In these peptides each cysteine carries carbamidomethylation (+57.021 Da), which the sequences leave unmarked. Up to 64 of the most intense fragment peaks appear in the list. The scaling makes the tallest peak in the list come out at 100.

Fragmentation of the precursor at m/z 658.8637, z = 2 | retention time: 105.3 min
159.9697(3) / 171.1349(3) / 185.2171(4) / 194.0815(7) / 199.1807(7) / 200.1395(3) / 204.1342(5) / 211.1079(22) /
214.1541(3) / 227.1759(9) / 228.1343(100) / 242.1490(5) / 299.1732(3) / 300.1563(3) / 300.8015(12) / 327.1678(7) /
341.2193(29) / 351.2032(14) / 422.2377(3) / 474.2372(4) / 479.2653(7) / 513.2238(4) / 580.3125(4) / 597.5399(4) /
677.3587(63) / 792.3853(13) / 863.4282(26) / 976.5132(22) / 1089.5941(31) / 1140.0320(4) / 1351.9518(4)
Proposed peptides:
1. VQLLADPTGAFGK (confidence 99%)
Modifications: none
Formula: C60H97N15O18
Calculated monoisotopic mass: 1315.7136 Da
Mass error: -0.6 ppm
Explained intensity: 89%
Cleavages seen: 10 of 12
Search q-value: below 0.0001
From protein: Peroxiredoxin-5, mitochondrial (Prdx5, Q9R063)
Position in protein: 146-158
Taxon: Rattus norvegicus
Measured neutral mass: 1315.713 Da
Peak labels: 199.1807 [internal-LL-CO], 200.1395 [a2], 204.1342 [y2], 211.1079 [b2-NH3], 214.1541 [internal-QL-CO], 227.1759 [internal-LL], 228.1343 [b2], 242.1490 [internal-QL], 300.1563 [internal-LAD], 327.1678 [internal-PTGA], 341.2193 [b3], 351.2032 [y3], 422.2377 [y4], 474.2372 [internal-PTGAF], 479.2653 [y5], 580.3125 [y6], 677.3587 [y7], 792.3853 [y8], 863.4282 [y9], 976.5132 [y10], 1089.5941 [y11]

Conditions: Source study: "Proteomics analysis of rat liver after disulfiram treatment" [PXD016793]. The origin of the sample is Rattus norvegicus. Sample details: strain: Sprague-Dawley; material: liver; treatment: none (standard diet alone); dose: 0 mg/kg body weight; medium: standard diet; time: 12 weeks. Digestion: trypsin. Data were collected with HCD fragmentation on Q Exactive.